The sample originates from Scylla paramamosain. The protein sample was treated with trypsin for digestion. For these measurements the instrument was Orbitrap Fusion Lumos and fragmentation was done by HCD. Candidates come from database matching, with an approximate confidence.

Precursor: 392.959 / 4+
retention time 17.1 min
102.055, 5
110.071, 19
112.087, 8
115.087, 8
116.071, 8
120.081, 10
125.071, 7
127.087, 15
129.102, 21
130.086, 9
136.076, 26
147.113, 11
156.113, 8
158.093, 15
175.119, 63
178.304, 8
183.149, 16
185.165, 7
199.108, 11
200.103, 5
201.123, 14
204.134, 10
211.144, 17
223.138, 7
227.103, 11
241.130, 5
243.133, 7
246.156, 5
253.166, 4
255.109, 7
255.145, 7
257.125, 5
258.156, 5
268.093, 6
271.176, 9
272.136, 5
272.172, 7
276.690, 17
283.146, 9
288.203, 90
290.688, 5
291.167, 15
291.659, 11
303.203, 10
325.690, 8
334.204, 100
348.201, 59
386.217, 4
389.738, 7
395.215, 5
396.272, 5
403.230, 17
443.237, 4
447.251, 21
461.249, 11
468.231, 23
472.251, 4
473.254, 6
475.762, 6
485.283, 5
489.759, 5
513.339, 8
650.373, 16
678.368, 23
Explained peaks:
mz,ion
175.119,y1
288.203,y2
403.230,y3
272.136,b2
243.133,b4++
291.659,b5++
348.201,b6++
461.249,b8++
489.759,b9++
158.093,y1-NH3
271.176,y2-NH3
255.109,b2-NH3
468.231,b4-NH3
283.146,b5-NH3++
678.368,b6-NH3
102.055,imm. E
112.087,imm. R-NH3
Rank 1: DRGRPLPEGSTDIR (99%)
Mods: none
Formula: C64H109N23O23
From protein: Basement membrane-specific heparan sulfate proteoglycan core protein-like (O3P69_003489, A0AAW0UHW4)
Organism: Scylla paramamosain
Measured neutral mass: 1567.807 Da